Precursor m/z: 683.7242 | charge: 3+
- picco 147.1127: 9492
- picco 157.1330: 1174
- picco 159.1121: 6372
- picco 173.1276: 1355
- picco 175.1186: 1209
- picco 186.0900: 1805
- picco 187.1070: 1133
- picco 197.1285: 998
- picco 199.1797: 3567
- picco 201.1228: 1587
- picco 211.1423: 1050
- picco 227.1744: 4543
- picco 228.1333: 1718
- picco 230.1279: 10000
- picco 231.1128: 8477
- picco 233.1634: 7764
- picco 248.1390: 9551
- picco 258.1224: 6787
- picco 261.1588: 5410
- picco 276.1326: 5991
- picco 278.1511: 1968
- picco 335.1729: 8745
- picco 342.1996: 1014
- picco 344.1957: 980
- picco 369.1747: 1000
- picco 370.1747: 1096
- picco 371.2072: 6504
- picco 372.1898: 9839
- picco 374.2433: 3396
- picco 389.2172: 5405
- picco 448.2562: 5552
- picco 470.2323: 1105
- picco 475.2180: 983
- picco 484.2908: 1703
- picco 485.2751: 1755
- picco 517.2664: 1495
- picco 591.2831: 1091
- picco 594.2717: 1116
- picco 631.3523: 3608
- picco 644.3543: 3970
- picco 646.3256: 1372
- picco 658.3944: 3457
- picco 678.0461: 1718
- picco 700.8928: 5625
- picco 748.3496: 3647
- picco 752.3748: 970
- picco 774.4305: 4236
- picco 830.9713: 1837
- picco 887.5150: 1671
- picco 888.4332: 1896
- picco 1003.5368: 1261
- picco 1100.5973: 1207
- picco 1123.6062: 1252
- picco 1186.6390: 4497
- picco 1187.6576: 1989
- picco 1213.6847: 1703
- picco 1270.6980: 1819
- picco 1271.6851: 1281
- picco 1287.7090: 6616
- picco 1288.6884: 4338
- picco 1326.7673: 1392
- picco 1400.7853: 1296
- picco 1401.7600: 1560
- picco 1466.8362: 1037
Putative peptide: QFLLFLTGSDRIPILGMK, near certain, 99%
PTMs: none
Chemical formula: C96H157N23O24S
Monoisotopic mass: 2048.1493 Da
Intensity explained: 63%
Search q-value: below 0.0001
From protein: Probable E3 ubiquitin-protein ligase HERC4 (HERC4, Q5GLZ8)
Location: 986-1003
Ions assigned: 147.1127 = y1 +K | 278.1511 = y2 +M | 335.1729 = y3 +G | 448.2562 = y4 +L | 658.3944 = y6 +PI | 1287.7090 = y12 | 644.3543 = y12^2 | 1400.7853 = y13 +L | 700.8928 = y13^2 | 774.4305 = y14^2 +F | 830.9713 = y15^2 +L | 887.5150 = y16^2 +L | 276.1326 = b2 +QF | 389.2172 = b3 +L | 258.1224 = b2-H2O | 371.2072 = b3-H2O | 372.1898 = b3-NH3 | 484.2908 = b4-H2O | 485.2751 = b4-NH3 | 631.3523 = b5-H2O | 248.1390 = a2 | 678.0461 = precursor-NH3^3 | 199.1797 = int. LL-CO | 211.1423 = int. IP | 227.1744 = int. LL | 233.1634 = int. FL-CO | 261.1588 = int. FL | 374.2433 = int. FLL

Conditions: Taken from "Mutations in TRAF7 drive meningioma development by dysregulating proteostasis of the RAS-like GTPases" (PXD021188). Sample from Homo sapiens. Sample details: material: primary meningeal cells; extract: tryptic digest, total proteome. Peptides were generated by digestion with trypsin. The experiment used Q Exactive HF as its mass spectrometer.